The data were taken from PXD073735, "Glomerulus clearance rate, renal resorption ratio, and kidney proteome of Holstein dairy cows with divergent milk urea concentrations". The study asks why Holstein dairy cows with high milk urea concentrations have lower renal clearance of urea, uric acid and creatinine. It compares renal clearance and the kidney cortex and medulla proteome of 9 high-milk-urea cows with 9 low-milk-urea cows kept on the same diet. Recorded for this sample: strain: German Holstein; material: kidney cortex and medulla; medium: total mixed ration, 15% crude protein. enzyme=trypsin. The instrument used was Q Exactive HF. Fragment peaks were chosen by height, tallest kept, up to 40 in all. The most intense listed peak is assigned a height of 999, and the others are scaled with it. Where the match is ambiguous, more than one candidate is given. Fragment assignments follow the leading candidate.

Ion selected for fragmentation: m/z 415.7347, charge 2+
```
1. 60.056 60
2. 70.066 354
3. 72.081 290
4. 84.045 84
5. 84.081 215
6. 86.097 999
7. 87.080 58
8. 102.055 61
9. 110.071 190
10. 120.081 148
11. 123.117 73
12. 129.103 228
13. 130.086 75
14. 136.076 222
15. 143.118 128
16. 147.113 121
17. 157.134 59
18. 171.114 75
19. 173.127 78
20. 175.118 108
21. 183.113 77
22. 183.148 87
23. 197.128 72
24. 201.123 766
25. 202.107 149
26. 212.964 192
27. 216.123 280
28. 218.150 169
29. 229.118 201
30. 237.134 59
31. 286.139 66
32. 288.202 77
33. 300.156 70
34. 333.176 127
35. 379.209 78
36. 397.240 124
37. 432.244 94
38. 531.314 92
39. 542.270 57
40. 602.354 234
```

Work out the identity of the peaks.
mz,ion
147.113,y1
218.150,y2
333.176,y3
432.244,y4
531.314,y5
602.354,y6
229.118,b2
300.156,b3
129.103,y1-H2O
130.086,y1-NH3
201.123,a2
143.118,internal AV-CO
171.114,internal AV
286.139,internal VDA
72.081,imm. V
84.081,imm. K-NH3
86.097,imm. L/I

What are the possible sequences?
DLAVVDAK, probability 99%